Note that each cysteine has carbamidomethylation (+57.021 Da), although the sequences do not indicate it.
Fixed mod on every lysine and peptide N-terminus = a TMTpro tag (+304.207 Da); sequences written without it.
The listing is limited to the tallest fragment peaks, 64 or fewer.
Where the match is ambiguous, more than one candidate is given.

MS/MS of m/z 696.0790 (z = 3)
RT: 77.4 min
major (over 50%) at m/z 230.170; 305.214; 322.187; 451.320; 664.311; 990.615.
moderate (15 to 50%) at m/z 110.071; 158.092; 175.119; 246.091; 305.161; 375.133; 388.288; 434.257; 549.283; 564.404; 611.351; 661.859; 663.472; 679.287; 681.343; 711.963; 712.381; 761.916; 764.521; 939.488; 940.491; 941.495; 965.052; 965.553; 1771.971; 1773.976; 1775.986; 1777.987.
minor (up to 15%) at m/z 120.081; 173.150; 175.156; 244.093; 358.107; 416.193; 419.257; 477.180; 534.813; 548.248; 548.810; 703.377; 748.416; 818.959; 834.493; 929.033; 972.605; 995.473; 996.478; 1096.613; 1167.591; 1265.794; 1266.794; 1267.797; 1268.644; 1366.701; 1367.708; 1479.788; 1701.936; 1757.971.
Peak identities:
mz,ion
451.320,y1
664.311,b3
990.615,y6
305.214,cleaved tag
564.404,y2
549.283,b2
711.963,y7++
712.381,b7++
434.257,b1
764.521,y4
761.916,b8++
661.859,b6++
663.472,y3
548.810,b4++
972.605,y6-H2O
1096.613,b4
703.377,b7-H2O++
Putative peptide: EDDKPETVIK
Confidence in the match: near certain
Share of listed intensity explained: 35% | Cleavages seen: 8 of 9 | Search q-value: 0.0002 | Source protein: GTP:AMP phosphotransferase AK3, mitochondrial (AK3, Q9UIJ7) | Residues: 162-171 | Residues whose order the peaks leave open: P5-E6

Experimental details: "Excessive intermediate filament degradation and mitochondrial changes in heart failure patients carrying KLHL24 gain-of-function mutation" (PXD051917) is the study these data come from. Sample organism: Homo sapiens. The peptides come from proteins digested with trypsin. The spectra come from Orbitrap Exploris 480, and fragmentation was by HCD.